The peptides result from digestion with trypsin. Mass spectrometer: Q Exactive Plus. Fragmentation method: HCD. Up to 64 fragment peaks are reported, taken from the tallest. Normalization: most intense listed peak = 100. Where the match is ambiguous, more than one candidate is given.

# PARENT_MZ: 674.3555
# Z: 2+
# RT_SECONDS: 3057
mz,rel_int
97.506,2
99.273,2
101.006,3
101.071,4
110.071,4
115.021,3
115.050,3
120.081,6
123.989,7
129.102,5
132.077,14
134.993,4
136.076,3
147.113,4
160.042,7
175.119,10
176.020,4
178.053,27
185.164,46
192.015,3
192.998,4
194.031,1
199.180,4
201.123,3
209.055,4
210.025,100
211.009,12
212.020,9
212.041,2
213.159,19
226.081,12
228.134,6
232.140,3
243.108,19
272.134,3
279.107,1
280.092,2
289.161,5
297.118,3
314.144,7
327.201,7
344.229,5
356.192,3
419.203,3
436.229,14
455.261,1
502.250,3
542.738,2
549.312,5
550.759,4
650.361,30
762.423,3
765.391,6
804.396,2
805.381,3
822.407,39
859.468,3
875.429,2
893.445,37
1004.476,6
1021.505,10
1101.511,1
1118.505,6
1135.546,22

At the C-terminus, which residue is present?
Arginine (R).

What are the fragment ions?
imm. Q (101.071) | imm. F (120.081) | y1 (175.119) | a2 (185.164) | b2 (213.159) | IN internal (228.134) | NQ internal (243.108) | y2-NH3 (272.134) | y2 (289.161) | NQA internal (314.144) | b3 (327.201) | INQ internal (356.192) | y3-NH3 (419.203) | y3 (436.229) | b4 (455.261) | y9-H2O 2+ (502.250) | y4 (549.312) | y5 (650.361) | y6 (765.391) | y7-H2O (804.396) | y7-NH3 (805.381) | y7 (822.407) | y8-H2O (875.429) | y8 (893.445) | y9-NH3 (1004.476) | y9 (1021.505) | y10 (1135.546)

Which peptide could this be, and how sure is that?
VINQAGDTIFNR [99%]

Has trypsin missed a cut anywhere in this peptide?
Missed cleavages: none.

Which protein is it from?
Beta-1,4-galactosyltransferase 1 (B4GALT1, P15291), residues 213 to 224.